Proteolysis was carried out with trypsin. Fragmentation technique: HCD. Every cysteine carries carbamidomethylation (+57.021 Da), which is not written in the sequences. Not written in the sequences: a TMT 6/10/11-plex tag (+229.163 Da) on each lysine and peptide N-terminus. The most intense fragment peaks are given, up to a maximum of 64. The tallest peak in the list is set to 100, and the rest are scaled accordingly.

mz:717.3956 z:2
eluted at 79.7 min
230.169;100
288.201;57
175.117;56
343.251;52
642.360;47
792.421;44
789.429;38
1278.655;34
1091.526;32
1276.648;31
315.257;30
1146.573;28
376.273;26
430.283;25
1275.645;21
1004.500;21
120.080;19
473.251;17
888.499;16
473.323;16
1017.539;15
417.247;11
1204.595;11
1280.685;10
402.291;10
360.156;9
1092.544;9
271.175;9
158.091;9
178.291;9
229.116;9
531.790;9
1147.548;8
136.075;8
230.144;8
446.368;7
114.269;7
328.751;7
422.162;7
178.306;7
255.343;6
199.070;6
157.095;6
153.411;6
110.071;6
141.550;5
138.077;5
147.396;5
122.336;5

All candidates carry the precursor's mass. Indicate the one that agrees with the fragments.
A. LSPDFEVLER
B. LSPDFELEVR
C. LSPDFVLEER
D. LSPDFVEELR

D, that is, LSPDFVEELR. In terms of matched b and y ions, the counts are 10 for A, 8 for B, 9 for C and 13 for D.

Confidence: secure, 99%
Peaks accounted for:
- 120.080: imm. F
- 158.091: y1-NH3+
- 175.117: y1+
- 229.116: int. VE
- 230.169: cleaved tag
- 271.175: y2-NH3+
- 288.201: y2+
- 315.257: a1+
- 343.251: b1+
- 360.156: int. PDF
- 402.291: a2+
- 417.247: y3+
- 430.283: b2+
- 642.360: b4+
- 789.429: b5+
- 792.421: y6+
- 888.499: b6+
- 1004.500: y8+
- 1017.539: b7+
- 1091.526: y9+
- 1146.573: b8+